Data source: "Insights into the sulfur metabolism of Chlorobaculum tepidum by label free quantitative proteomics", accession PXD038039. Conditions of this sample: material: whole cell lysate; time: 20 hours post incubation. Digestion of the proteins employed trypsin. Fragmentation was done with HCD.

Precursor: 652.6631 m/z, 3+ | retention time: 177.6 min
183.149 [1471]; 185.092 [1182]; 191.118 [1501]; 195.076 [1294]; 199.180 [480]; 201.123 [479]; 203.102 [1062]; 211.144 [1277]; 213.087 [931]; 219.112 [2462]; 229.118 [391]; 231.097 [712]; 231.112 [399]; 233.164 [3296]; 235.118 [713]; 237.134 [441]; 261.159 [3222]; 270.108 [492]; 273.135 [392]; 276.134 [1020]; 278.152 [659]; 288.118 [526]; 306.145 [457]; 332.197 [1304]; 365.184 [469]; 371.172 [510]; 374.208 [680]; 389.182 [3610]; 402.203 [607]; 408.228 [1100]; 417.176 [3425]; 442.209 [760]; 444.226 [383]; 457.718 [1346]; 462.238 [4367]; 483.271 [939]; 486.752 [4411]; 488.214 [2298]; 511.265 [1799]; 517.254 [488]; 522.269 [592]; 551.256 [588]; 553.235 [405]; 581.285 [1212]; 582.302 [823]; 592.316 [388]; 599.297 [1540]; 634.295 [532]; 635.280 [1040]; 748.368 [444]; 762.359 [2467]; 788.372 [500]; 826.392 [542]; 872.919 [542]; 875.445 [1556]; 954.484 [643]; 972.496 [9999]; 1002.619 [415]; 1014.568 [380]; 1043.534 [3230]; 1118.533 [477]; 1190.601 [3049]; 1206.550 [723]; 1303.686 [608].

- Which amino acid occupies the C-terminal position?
  It is lysine (K).

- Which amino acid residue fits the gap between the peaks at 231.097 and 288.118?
  Measured gap 57.021 versus residue mass 57.021: a match to glycine (G).

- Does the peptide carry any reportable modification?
  The answer is no.

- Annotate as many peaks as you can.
  972.496: y8, 486.752: y8^2+, 462.238: y4, 417.176: b4-H2O, 233.164: internal FL-CO, 1043.534: y9, 261.159: internal FL, 1190.601: y10, 762.359: y6, 219.112: internal FA, 488.214: b5-H2O, 511.265: internal PLYH, 875.445: y7, 599.297: y5, 191.118: internal FA-CO, 183.149: internal PL-CO, 332.197: internal AFL, 211.144: internal PL, 581.285: y5-H2O, 185.092: internal PS, 408.228: internal FLF, 203.102: a2, 635.280: b6-H2O, 276.134: internal GFA, 213.087: b2-H2O, 235.118: internal HP, 231.097: b2, 374.208: internal PLY, 278.152: y2, 954.484: y8-H2O, 1303.686: y11, 522.269: y9^2+, 288.118: b3, 270.108: b3-H2O, 365.184: y3, 306.145: internal TGF, 748.368: b7-H2O, 444.226: y4-H2O

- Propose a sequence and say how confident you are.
  1. ETGFAFLFAPLYHPSMK (99%)

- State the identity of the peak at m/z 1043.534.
  The ion y9 gives the peak at m/z 1043.534; it corresponds to the last 9 residues (APLYHPSMK), charge 1+.

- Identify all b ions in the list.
  b2 and b3.